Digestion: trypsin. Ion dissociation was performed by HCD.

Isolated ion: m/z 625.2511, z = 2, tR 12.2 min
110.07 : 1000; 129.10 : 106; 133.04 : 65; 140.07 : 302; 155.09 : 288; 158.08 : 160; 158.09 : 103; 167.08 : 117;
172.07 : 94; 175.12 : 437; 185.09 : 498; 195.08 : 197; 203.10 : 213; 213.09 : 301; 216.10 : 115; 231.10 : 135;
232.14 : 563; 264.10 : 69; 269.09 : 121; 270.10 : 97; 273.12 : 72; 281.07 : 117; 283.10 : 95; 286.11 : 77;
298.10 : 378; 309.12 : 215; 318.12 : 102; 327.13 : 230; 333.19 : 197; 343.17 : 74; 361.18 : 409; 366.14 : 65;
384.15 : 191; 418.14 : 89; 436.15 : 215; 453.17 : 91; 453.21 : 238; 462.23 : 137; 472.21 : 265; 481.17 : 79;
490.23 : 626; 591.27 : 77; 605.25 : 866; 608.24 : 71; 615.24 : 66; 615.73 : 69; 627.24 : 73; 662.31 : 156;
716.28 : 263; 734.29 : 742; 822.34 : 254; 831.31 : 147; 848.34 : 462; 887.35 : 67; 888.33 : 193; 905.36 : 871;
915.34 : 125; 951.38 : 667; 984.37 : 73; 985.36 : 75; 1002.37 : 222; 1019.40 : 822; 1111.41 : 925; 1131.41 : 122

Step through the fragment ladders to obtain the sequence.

Since the precursor at m/z 625.2511 has charge 2+, its neutral mass is 1248.488 Da.

The y ions, taken from the C-terminus, build up from water plus a proton (19.018):
y1 175.12: +156.10 = R
y2 232.14: +57.02 = G
y3 361.18: +129.04 = E
y4 490.23: +129.05 = E
y5 605.25: +115.02 = D
y6 734.29: +129.04 = E
y7 848.34: +114.05 = N
y8 905.36: +57.02 = G
y9 1019.40: +114.04 = N
From the final y ion to the full peptide (MH+): 230.09 = a gap, perhaps E + T, or M + V

These steps get as far as <230.09>NGNEDEEGR, leaving the gaps open.

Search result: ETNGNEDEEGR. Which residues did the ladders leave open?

Gap 230.09 -> ET (230.090)
Peptide mass: 1248.485 Da (calculated).

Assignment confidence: 99%
Marked peaks:
y1 175.12
y2 232.14
y3 361.18
y4 490.23
y5 605.25
y6 734.29
y7 848.34
y8 905.36
y9 1019.40
b2 231.10
y1-NH3 158.09
y3-H2O 343.17
y4-H2O 472.21
y6-H2O 716.28
y7-NH3 831.31
y8-H2O 887.35
y8-NH3 888.33
y9-NH3 1002.37
b2-H2O 213.09
b3-H2O 327.13
b4-H2O 384.15
b6-H2O 627.24
a2 203.10
NG internal 172.07
TN internal 216.10
TNG internal 273.12
NGN internal 286.11